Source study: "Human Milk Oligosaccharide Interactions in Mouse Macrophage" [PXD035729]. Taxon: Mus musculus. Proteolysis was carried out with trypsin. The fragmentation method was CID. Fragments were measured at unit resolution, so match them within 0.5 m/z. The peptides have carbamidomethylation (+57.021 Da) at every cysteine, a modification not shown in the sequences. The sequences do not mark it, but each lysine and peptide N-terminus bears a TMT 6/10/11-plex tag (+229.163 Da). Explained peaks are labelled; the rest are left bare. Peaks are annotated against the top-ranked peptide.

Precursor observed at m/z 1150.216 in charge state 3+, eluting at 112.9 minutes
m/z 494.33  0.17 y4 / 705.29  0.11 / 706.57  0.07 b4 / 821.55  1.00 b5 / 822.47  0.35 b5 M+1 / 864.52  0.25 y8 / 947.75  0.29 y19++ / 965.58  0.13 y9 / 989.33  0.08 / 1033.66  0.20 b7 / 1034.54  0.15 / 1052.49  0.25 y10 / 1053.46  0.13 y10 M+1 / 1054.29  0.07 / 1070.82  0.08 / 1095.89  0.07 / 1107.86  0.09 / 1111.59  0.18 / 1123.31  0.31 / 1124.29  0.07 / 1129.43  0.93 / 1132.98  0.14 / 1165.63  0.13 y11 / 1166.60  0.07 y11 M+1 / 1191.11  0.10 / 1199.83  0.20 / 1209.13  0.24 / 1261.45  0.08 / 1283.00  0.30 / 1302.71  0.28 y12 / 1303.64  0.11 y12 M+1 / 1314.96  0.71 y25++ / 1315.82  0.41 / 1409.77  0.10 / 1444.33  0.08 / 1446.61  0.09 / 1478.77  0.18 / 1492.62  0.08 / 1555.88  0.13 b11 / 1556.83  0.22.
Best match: IYAEDPDNNFM(+15.99)PGAGPLVHLSTPSADMSTR
P(correct): 90%
Modifications: oxidation on M11 | Monoisotopic mass: 3447.6278 Da | Bond coverage: 10 of 29 | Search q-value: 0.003 | Protein: Methylcrotonoyl-CoA carboxylase subunit alpha, mitochondrial (Mccc1, Q99MR8) | Position in protein: 382-411 | Organism: Mus musculus | Order not shown by the fragments: I1-E4, P6-D7, N8-M11, P12-V18, P23-D26, M27-R30